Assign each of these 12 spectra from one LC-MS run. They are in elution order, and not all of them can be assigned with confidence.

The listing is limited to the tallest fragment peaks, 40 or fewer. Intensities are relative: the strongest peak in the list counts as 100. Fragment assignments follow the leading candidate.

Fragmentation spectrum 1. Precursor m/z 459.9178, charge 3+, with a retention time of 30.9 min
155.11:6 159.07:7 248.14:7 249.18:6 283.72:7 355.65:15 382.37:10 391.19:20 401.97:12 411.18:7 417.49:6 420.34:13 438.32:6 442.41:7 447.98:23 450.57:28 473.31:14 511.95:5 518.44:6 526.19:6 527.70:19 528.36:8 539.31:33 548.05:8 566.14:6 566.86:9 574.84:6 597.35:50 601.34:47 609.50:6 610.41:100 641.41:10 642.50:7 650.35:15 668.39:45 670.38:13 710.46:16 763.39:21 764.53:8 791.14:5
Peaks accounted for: y11++ at 610.41 | b7 at 597.35 | y11-H2O++ at 601.34 | y5 at 668.39 | y4 at 539.31 | y6-H2O at 763.39 | y6++ at 391.19 | b8 at 710.46 | y5-H2O at 650.35 | b8++ at 355.65 | b9++ or y3-H2O at 420.34 | y6-H2O++ at 382.37 | y6-H2O isotope at 764.53 | b2 at 159.07 | y10++ at 574.84
Potential peptides:
- SAAKPAALETQYK (confidence 0.99)

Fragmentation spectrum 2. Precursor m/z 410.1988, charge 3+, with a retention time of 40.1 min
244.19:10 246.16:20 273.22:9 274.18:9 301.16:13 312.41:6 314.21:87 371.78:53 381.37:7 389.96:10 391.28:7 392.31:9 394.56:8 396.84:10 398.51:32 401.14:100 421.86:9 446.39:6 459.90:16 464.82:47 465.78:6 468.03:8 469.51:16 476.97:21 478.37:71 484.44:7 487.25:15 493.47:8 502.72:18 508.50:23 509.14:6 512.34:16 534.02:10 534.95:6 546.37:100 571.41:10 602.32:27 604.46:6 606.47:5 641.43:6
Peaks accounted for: y8++ at 478.37 | a2 at 246.16 | y4 at 512.34 | y2 at 244.19 | b2 at 274.18 | y7++ at 421.86 | b8++ at 493.47 | b8-H2O++ at 484.44 | y3 at 381.37 | y5 at 641.43
Potential peptides:
- C(+57.02)ILSNEMHPK (confidence 0.99)

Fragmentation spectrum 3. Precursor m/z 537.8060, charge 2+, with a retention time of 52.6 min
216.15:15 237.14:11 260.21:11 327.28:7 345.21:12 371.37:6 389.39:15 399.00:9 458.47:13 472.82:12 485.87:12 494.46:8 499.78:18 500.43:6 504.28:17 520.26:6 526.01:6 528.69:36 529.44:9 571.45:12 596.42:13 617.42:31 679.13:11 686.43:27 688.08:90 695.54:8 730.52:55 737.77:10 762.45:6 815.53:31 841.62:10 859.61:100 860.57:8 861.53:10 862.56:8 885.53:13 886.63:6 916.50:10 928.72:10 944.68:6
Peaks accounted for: y7 at 859.61 | y6 at 730.52 | parent-H2O++ at 528.69 | b7 at 815.53 | y5 at 617.42 | b6 at 686.43 | y4 at 504.28 | b2 at 216.15 | y3 at 389.39 | b4 at 458.47 | b3 at 345.21 | b5 at 571.45 | y2 at 260.21 | b8 at 928.72 | y7-H2O at 841.62 | y8++ at 494.46 | y7 isotope at 860.57 | b3-H2O at 327.28 | y3-H2O at 371.37
Potential peptides:
- SKEIIDELK (confidence 0.99)

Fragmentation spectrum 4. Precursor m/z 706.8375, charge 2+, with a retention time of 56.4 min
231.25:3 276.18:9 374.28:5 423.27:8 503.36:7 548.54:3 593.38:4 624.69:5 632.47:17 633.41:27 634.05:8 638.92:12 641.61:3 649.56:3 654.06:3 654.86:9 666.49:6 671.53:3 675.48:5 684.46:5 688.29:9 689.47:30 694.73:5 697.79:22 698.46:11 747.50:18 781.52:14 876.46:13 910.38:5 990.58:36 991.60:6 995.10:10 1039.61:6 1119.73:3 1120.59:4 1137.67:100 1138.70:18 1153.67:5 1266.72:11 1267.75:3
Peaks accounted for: y9 at 1137.67 | y8 at 990.58 | y10++ at 633.41 | parent-H2O++ at 697.79 | y9 isotope at 1138.70 | y6 at 747.50 | y5 at 632.47 | b6 at 781.52 | y7 at 876.46 | b10 at 1266.72 | b2 at 276.18 | b3 at 423.27 | y4 at 503.36 | y8 isotope at 991.60 | b5 at 666.49 | b8 at 1039.61 | b9 at 1153.67 | y9-NH3 at 1120.59 | b5-NH3 at 649.56 | b10 isotope at 1267.75 | y9-H2O at 1119.73
Potential peptides:
- FKFNEDEENLK (confidence 0.99)

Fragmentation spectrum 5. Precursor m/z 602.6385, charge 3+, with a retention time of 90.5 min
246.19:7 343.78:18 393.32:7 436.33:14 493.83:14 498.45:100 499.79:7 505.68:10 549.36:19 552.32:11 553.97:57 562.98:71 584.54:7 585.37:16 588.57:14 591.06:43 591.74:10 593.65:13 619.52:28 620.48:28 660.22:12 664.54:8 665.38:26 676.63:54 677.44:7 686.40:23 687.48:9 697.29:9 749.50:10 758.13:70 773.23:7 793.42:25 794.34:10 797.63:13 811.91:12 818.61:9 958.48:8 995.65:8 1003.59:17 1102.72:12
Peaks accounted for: y8++ at 498.45 | y9++ at 562.98 | y12++ at 758.13 | y9-H2O++ or y13-H2O+++ at 553.97 | y11++ at 676.63 | b10-H2O++ at 620.48 | y10++ at 619.52 | b5-NH3 at 665.38 | b6-H2O at 793.42 | y5 at 686.40 | y4 at 549.36 | y5++ at 343.78 | b8-H2O at 1003.59 | y3 at 436.33 | b6-H2O isotope at 794.34 | y12+++ at 505.68 | y5 isotope at 687.48 | y8 at 995.65 | b5-H2O at 664.54 | y12-H2O+++ at 499.79 | y6++ at 393.32
Potential peptides:
- QYYNIEPLVHITC(+57.02)R (confidence 0.99)

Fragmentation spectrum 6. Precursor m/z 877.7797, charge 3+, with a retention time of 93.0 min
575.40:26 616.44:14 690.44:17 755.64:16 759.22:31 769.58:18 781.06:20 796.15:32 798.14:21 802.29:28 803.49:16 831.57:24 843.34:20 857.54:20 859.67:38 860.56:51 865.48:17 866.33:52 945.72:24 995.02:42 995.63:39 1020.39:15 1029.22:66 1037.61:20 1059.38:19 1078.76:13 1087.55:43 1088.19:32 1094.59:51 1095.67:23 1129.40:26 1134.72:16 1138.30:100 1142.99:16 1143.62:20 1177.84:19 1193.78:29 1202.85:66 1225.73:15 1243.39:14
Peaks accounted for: y21++ at 1138.30 | b19++ at 1029.22 | y22++ at 1202.85 | y10 at 1094.59 | y20++ at 1087.55 | y18++ at 995.02 | y21+++ at 759.22 | y22-H2O++ at 1193.78 | y22+++ at 802.29 | y5 at 575.40 | y17++ at 945.72 | y15++ at 831.57 | y10 isotope at 1095.67 | b15++ at 798.14 | y9 at 1037.61 | y14++ at 781.06 | b8 or y8-NH3 at 857.54 | y19++ at 1059.38 | b22-H2O++ at 1177.84 | b14++ at 769.58 | y6 at 690.44 | b21++ at 1142.99 | b23++ at 1243.39 | y11++ at 616.44 | y20-H2O++ at 1078.76
Potential peptides:
- NLETGKVDITSQNHGYAIDIDSLK (confidence 0.99)

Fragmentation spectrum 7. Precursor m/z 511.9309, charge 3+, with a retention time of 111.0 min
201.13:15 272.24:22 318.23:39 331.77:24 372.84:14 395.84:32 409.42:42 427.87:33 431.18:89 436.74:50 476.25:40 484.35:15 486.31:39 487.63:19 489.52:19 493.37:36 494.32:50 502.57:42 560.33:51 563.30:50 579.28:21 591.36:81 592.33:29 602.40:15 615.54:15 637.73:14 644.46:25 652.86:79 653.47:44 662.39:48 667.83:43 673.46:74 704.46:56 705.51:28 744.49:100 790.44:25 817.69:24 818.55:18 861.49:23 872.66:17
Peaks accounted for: y7 at 744.49 | b8++ at 431.18 | y6 at 673.46 | y5 at 560.33 | b5 at 563.30 | y8++ at 436.74 | b6 at 662.39 | y12++ at 667.83 | y9++ at 486.31 | b7++ at 395.84 | b7 at 790.44 | b6++ at 331.77 | b8 at 861.49 | b9++ at 487.63 | y8 at 872.66 | y11++ or b11++ at 602.40 | y7++ at 372.84 | b12++ at 637.73
Potential peptides:
- AQMTMVQAINDALK (confidence 0.99)

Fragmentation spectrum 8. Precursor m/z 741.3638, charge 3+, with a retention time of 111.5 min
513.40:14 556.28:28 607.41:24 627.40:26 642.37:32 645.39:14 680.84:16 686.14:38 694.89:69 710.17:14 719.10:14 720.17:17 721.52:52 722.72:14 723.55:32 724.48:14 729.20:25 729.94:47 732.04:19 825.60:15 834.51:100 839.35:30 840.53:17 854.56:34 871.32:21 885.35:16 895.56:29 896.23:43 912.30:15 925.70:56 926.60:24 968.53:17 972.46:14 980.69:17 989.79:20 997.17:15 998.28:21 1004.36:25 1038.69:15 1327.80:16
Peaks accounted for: y7 at 834.51 | b12++ at 694.89 | y6 at 721.52 | b12-H2O++ at 686.14 | y5 at 607.41 | y17++ at 998.28 | y18-H2O++ at 1038.69 | b11++ at 645.39
Potential peptides:
- QVEKDLEMSDNVLNGDLFR (confidence 0.90)

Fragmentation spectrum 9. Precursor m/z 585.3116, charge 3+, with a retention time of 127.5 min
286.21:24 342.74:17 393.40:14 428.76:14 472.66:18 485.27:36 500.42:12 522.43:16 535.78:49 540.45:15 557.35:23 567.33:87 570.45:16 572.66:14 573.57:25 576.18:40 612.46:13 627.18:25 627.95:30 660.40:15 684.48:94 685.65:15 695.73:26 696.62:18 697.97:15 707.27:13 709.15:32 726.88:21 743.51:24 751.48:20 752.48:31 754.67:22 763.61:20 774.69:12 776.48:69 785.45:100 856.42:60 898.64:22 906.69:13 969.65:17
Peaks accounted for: y6 at 785.45 | y5 at 684.48 | b9 at 856.42 | b11++ at 535.78 | b10++ at 485.27 | b8 at 743.51 | y7 at 898.64 | y5++ at 342.74 | b10 at 969.65 | y5 isotope at 685.65 | y6++ at 393.40 | b9++ at 428.76 | b7 at 612.46
Potential peptides:
- ALGADAIMLITPYYNK (confidence 0.90)

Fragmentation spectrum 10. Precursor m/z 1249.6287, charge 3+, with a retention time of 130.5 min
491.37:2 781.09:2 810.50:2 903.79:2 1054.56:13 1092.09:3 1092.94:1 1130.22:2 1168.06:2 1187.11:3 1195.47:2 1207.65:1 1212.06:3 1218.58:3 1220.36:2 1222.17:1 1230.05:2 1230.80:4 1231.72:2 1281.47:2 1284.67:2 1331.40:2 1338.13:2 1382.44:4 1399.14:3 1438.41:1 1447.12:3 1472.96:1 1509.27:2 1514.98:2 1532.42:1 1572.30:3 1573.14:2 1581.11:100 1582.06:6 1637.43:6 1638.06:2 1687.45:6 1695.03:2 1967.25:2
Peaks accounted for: y29++ at 1581.11 | y29+++ at 1054.56 | y30++ at 1637.43 | y22++ at 1230.80 | y25++ at 1382.44 | y30+++ at 1092.09 | y26++ at 1447.12 | b21-H2O++ at 1130.22 | y23++ at 1281.47
Potential peptides:
- QVFVIPGNEAMTPIAEVHTEISEPDHQAILDFAK (confidence 0.60)

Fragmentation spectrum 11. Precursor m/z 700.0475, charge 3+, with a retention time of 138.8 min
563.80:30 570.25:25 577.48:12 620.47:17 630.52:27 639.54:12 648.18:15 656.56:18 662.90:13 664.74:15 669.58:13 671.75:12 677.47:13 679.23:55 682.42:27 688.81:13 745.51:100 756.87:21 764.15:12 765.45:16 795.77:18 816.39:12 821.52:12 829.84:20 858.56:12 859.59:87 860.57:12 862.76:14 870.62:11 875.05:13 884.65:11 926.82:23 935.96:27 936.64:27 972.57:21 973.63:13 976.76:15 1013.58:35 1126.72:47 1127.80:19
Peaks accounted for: y7 at 745.51 | y8 at 859.59 | b10 at 1126.72 | b9 at 1013.58 | b10++ at 563.80 | y17++ at 935.96 | b5 at 570.25 | y9 at 972.57 | b10 isotope at 1127.80 | b11++ at 620.47 | y12++ at 664.74 | b18++ at 976.76 | b12++ at 677.47 | y9 isotope at 973.63 | y8 isotope at 860.57 | y5 at 577.48 | y15++ at 821.52 | b8 at 884.65
Potential peptides:
- LDLDISNIELINPATSELK (confidence 0.99)

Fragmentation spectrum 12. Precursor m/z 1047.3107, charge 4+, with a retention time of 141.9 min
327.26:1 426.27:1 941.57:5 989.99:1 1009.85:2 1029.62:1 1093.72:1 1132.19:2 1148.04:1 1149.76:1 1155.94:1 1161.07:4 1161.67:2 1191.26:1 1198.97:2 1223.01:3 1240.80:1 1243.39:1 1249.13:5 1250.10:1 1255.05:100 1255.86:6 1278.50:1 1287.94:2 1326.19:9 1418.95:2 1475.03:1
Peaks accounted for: y23++ at 1255.05 | y32+++ at 1161.07 | b3 at 327.26
Potential peptides:
- LVNVPALSDVETINNVLTTLNADVTYKKDENAVVVDATK (confidence 0.60)

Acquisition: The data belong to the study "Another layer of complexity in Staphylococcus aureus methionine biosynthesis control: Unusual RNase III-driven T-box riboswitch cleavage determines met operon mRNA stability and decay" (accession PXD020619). Species: Staphylococcus aureus subsp. aureus str. Newman. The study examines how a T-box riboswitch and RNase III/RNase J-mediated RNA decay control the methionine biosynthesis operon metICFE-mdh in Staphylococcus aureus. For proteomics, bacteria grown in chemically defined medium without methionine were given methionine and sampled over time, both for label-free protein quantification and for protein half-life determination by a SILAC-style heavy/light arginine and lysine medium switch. Protein digestion was performed with trypsin. The experiment used CID for fragmentation. Fragments were measured at unit resolution, so match them within 0.5 m/z.